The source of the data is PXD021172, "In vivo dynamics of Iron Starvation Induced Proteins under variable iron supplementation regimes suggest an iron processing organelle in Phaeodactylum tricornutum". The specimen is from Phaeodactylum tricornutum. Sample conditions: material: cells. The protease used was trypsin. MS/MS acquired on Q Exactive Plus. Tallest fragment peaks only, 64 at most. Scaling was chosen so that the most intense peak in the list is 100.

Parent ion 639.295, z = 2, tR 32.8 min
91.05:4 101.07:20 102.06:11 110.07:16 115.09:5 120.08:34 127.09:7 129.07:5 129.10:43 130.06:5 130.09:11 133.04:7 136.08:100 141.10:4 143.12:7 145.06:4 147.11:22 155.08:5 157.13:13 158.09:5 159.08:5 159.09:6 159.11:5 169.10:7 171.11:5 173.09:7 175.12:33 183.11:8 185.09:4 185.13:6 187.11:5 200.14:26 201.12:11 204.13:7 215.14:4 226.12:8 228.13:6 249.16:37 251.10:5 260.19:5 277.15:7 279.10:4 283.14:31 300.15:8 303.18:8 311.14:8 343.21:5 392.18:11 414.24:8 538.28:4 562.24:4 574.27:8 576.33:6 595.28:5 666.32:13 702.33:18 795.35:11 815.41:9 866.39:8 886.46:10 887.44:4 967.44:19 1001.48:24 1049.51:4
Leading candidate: YFTAEAYEQR
Certainty: 0.99
Alternatives: none close
Modifications: none
Molecular formula: C58H80N14O19
Explained intensity: 40%
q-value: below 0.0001
From protein: ABC transmembrane type-1 domain-containing protein (PTTT1_LOCUS55690, A0A8J9XAY1)
Protein positions: 56-65
Taxon: Phaeodactylum tricornutum
Measured neutral mass: 1276.575 Da
Matched peaks: Q immonium (101.07); E immonium (102.06); F immonium (120.08); Y immonium (136.08); y1-NH3 (158.09); y1 (175.12); a2 (283.14); y2 (303.18); b2 (311.14); y4 (595.28); y5 (666.32); y6 (795.35); y7 (866.39); y8 (967.44)